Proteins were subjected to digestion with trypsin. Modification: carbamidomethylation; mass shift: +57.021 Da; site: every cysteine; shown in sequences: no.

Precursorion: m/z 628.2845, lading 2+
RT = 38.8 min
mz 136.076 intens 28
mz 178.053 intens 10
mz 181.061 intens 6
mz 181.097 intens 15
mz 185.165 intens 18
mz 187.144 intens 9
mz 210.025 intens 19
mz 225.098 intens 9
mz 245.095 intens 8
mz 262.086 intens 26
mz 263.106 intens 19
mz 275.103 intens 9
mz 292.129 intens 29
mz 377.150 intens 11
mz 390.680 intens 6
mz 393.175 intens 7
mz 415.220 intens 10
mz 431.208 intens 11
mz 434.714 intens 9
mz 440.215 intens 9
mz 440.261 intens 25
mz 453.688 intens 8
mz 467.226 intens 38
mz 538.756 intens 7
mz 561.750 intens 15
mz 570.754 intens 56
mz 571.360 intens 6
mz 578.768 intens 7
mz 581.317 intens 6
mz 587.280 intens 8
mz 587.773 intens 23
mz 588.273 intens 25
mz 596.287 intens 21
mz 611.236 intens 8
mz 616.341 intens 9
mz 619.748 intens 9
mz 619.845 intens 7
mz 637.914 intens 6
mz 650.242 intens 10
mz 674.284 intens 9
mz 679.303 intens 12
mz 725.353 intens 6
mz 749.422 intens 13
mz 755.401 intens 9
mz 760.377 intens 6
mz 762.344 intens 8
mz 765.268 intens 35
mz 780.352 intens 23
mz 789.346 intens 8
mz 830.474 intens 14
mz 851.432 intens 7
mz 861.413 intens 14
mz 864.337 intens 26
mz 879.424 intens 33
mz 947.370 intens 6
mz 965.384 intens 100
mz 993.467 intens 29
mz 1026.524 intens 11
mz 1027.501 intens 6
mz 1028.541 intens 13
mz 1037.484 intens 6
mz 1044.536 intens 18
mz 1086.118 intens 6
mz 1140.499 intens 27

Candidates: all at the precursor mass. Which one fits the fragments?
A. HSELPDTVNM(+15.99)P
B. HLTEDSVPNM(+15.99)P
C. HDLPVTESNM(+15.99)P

Result: A, HSELPDTVNM(+15.99)P.

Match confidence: confident
What each peak is:
y2 +M(+15.99)P: 263.106
y3 +N: 377.150
y7: 789.346
b2 +HS: 225.098
b4 +EL: 467.226
b6 +PD: 679.303
b7 +T: 780.352
b7++: 390.680
b8 +V: 879.424
b8++: 440.215
b9 +N: 993.467
b10 +M(+15.99): 1140.499
b10++: 570.754
y2-H2O: 245.095
y6-H2O: 674.284
b7-H2O: 762.344
b8-H2O: 861.413
b8-H2O++: 431.208
b10-H2O++: 561.750
a8: 851.432
parent-CH4SO++: 596.287